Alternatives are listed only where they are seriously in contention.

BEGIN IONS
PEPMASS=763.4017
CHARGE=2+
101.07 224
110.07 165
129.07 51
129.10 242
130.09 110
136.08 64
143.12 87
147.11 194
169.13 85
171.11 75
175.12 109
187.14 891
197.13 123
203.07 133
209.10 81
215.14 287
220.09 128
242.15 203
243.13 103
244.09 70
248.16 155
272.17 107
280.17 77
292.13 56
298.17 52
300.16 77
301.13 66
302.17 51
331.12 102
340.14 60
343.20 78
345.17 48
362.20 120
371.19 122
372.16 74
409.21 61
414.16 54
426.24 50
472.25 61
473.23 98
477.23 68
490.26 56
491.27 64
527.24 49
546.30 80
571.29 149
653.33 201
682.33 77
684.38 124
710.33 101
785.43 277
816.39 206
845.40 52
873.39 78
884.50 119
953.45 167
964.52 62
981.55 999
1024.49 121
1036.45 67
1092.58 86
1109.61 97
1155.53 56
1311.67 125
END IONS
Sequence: TISDQPVTLNNAPR (near certain)
Modifications: none
Formula: C64H108N20O23
Share of listed intensity explained: 53%
Protein match: Tyrosine--tRNA ligase, mitochondrial (cyt-18, P12063)
Protein's organism: Neurospora crassa
Measured neutral mass: 1524.789 Da
Order not shown by the fragments: T1-I2, N10-A12
Fragment matches: 101.07 [immonium Q]; 175.12 [y1]; 187.14 [a2]; 197.13 [b2-H2O]; 203.07 [SD internal]; 215.14 [b2]; 244.09 [DQ internal]; 272.17 [y2]; 280.17 [PVT-H2O internal]; 298.17 [PVT internal]; 302.17 [b3]; 331.12 [SDQ internal]; 426.24 [QPVT internal]; 491.27 [y9 2+]; 527.24 [b5-H2O]; 546.30 [y10-H2O 2+]; 571.29 [y5]; 684.38 [y6]; 785.43 [y7]; 884.50 [y8]; 964.52 [y9-NH3]; 981.55 [y9]; 1092.58 [y10-NH3]; 1109.61 [y10]; 1311.67 [y12]

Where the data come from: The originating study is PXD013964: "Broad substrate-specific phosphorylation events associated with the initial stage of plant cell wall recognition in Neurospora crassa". Organism: Neurospora crassa. Conditions of this sample: strain: FGSC 2489; genotype: wild type; medium: Vogel's salts, pre-grown on 2% sucrose; treatment: glucomannodextrins; dose: 2 mM; time: 2 minute. Digestion enzyme: trypsin. Source instrument: Q Exactive.